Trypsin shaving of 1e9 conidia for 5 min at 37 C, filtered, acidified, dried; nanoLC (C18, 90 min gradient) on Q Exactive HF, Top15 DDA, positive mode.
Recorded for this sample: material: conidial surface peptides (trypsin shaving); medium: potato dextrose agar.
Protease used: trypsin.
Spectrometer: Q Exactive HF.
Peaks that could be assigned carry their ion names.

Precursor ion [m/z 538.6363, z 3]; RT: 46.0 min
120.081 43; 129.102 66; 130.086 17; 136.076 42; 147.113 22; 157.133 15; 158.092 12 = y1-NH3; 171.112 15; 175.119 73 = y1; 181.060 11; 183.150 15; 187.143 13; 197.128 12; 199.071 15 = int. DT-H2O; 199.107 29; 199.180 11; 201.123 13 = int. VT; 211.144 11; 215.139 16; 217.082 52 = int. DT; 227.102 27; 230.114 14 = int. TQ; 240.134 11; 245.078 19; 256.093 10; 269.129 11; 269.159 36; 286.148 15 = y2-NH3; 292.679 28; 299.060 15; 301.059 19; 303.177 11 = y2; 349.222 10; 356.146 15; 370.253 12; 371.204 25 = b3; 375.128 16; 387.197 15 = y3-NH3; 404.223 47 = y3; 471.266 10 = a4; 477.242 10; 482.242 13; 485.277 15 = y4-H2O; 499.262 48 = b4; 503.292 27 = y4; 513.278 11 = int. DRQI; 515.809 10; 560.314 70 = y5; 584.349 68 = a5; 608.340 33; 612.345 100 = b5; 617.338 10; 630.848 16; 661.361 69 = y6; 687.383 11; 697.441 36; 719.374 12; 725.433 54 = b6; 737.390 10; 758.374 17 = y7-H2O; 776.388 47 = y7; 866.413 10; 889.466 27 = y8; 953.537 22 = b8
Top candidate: VDRQIILDTGVTQR - likely, 75%; alternatively other - long shot, 25%
Neutral mass: 1612.887 Da